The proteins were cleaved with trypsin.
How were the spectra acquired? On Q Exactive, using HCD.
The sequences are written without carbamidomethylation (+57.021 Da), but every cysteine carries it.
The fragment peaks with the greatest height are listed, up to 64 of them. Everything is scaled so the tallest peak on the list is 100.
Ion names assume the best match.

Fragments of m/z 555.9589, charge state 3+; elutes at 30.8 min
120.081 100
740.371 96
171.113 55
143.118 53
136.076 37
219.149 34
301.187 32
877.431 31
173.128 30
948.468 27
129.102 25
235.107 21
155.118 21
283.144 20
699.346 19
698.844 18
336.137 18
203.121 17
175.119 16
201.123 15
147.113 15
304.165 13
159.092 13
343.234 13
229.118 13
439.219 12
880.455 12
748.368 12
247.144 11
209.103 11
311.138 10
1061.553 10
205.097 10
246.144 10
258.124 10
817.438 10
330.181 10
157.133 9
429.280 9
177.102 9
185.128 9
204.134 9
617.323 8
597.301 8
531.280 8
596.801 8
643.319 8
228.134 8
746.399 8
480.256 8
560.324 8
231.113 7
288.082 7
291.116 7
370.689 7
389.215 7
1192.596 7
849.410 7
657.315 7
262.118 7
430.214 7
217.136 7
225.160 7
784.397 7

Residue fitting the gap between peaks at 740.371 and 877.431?
Measured gap 137.060 versus residue mass 137.059: a match to histidine (H).

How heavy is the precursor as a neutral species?
1664.855 Da, found by subtracting 1.00728 from the m/z and multiplying the difference by 3.

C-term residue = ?
Arginine (R)

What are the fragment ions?
175.119 y1+ +R; 480.256 y4+ +GFT; 643.319 y5+ +Y; 740.371 y6+ +P; 370.689 y6++; 877.431 y7+ +H; 439.219 y7++; 948.468 y8+ +A; 1061.553 y9+ +L; 531.280 y9++; 1192.596 y10+ +M; 596.801 y10++; 698.844 y12++ +GF; 171.113 b2+ +VA; 430.214 y7-H2O++; 143.118 a2+; 157.133 internal LA-CO; 177.102 internal GF-CO; 185.128 internal LA; 205.097 internal GF; 209.103 internal AH; 228.134 internal AVG; 304.165 internal VGF; 336.137 internal GFM; 120.081 imm F; 136.076 imm Y; 597.301 y10++ isotope; 699.346 y12++ isotope

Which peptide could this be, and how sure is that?
VAVGFMLAHPYGFTR, firm, 99%